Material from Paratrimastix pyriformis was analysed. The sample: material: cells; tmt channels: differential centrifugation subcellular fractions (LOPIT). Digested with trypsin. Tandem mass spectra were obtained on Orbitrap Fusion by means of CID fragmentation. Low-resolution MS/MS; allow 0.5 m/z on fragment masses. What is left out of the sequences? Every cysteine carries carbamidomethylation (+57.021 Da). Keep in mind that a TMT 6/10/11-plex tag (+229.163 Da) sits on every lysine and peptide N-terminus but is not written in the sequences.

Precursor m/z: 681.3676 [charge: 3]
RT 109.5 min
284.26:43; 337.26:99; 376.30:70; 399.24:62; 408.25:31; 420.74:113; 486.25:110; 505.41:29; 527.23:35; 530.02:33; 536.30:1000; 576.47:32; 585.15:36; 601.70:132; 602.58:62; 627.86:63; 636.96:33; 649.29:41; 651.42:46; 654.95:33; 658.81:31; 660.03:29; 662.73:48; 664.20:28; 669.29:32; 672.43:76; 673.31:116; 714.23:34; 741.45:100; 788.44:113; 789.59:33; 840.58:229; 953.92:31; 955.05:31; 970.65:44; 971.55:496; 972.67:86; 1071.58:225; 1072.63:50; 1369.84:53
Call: VPTDVVMPGEDPAQ(+0.98)K (high, 99%)
Modifications: deamidation on Q14
Chemical formula: C84[13C]8H150N18[15N]2O29S
Error: +0.1 ppm
Backbone bonds with an ion: 8 of 14
Protein: Drug/Metabolite Transporter (PAPYR_8935, A0ABQ8UD29)
Protein's organism: Paratrimastix pyriformis
Stretches of unproven order: V1-V5, P8-E10
Interpreted peaks: [(536.30, "y8++"), (971.55, "b7"), (840.58, "b6"), (1071.58, "y8"), (601.70, "y9++"), (673.31, "y4"), (420.74, "b6++"), (788.44, "y5"), (486.25, "b7++"), (741.45, "b5"), (337.26, "y4++"), (972.67, "b7 M+1"), (376.30, "y1"), (627.86, "b10++"), (1369.84, "b11"), (1072.63, "y8 M+1"), (651.42, "y10++"), (789.59, "y5 M+1"), (576.47, "y3"), (408.25, "b2-H2O"), (505.41, "y2")]